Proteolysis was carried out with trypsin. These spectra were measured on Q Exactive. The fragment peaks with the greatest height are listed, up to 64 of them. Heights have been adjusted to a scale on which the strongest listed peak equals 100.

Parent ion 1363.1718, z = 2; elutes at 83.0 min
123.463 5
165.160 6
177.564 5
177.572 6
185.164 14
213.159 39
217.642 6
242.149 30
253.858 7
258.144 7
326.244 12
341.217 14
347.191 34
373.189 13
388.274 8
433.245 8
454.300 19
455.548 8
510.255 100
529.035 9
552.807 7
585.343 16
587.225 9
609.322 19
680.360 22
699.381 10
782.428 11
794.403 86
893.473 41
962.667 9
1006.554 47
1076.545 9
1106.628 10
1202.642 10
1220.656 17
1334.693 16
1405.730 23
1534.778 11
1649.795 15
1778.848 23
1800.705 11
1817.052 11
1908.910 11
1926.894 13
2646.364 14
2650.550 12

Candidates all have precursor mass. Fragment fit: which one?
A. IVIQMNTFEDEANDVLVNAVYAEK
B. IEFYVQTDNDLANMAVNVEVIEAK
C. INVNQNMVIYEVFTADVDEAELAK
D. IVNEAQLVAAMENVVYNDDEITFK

A, IVIQMNTFEDEANDVLVNAVYAEK.

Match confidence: firm, 99%
Peak identities: 347.191 is y3; 510.255 is y4; 609.322 is y5; 680.360 is y6; 794.403 is y7; 893.473 is y8; 1006.554 is y9; 1220.656 is y11; 1334.693 is y12; 1405.730 is y13; 1534.778 is y14; 1649.795 is y15; 1778.848 is y16; 213.159 is b2; 326.244 is b3; 454.300 is b4; 585.343 is b5; 699.381 is b6; 1076.545 is b9; 258.144 is y2-H2O; 1202.642 is y11-H2O; 782.428 is b7-H2O; 185.164 is a2; 242.149 is IQ internal; 341.217 is VIQ internal; 373.189 is IQM internal